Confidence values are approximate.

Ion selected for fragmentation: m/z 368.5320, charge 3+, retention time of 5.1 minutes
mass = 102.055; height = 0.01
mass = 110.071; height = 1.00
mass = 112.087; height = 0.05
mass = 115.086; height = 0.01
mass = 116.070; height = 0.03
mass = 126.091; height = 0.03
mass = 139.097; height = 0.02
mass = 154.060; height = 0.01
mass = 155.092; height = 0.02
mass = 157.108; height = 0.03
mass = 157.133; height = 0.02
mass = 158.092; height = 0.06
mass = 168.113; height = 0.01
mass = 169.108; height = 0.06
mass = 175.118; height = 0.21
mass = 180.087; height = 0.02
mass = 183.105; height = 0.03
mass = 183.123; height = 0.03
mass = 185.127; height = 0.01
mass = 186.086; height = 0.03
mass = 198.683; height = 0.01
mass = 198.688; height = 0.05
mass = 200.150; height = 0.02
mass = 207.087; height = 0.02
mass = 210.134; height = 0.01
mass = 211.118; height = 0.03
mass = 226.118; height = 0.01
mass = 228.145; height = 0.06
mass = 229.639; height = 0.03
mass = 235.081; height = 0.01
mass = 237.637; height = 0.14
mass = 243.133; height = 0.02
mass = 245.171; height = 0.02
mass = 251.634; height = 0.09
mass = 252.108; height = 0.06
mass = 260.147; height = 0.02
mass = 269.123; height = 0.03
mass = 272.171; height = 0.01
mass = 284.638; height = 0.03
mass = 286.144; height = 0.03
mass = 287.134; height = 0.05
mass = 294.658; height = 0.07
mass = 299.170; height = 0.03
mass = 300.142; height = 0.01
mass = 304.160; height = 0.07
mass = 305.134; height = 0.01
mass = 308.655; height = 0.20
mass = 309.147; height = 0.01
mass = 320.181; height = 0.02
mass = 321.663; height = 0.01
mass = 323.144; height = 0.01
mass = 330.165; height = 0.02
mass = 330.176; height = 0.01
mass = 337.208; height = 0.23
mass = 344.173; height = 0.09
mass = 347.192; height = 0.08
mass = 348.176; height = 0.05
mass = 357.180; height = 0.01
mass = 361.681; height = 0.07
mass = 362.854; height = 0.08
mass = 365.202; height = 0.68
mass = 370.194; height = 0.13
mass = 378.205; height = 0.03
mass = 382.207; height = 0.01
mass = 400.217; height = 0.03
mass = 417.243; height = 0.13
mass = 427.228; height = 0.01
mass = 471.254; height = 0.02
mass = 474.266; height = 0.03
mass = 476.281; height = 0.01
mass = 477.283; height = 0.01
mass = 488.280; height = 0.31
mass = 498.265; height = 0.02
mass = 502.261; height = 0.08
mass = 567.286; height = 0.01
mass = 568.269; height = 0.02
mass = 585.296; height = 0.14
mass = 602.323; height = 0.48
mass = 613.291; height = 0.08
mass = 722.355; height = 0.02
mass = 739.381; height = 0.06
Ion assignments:
* 175.118 = y1
* 304.160 = y2
* 417.243 = y3
* 488.280 = y4
* 602.323 = y5
* 739.381 = y6
* 370.194 = y6(2+)
* 228.145 = b2
* 365.202 = b3
* 183.105 = b3(2+)
* 502.261 = b4
* 251.634 = b4(2+)
* 308.655 = b5(2+)
* 344.173 = b6(2+)
* 157.108 = y1-H2O
* 158.092 = y1-NH3
* 287.134 = y2-NH3
* 400.217 = y3-NH3
* 471.254 = y4-NH3
* 585.296 = y5-NH3
* 722.355 = y6-NH3
* 361.681 = y6-NH3(2+)
* 210.134 = b2-H2O
* 211.118 = b2-NH3
* 347.192 = b3-H2O
* 348.176 = b3-NH3
* 300.142 = b5-NH3(2+)
* 200.150 = a2
* 337.208 = a3
* 474.266 = a4
* 362.854 = p-NH3(3+)
* 157.133 = int(AL-CO)
* 185.127 = int(AL)
* 186.086 = int(NA)
* 243.133 = int(LE)
* 252.108 = int(HN)
* 299.170 = int(NAL)
* 323.144 = int(HNA)
* 102.055 = E immonium
* 110.071 = H immonium
* 112.087 = R-NH3 immonium
Best hit: RAHHNALER
How sure: 0.99
PTMs: none | Elemental formula: C45H74N20O13 | Monoisotopic mass: 1102.5744 Da | Precursor mass error: -0.2 ppm | Intensity explained: 83% | Backbone bonds with an ion: 7 of 8 | Protein: Protein max (MAX, P61244) | Location: 25-33 | Species: Homo sapiens | Observed mass: 1102.574 Da | Order not fixed by the main ion series: R1-A2

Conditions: This sample is of Homo sapiens origin. Digestion was done with trypsin. Fragmentation was carried out by HCD.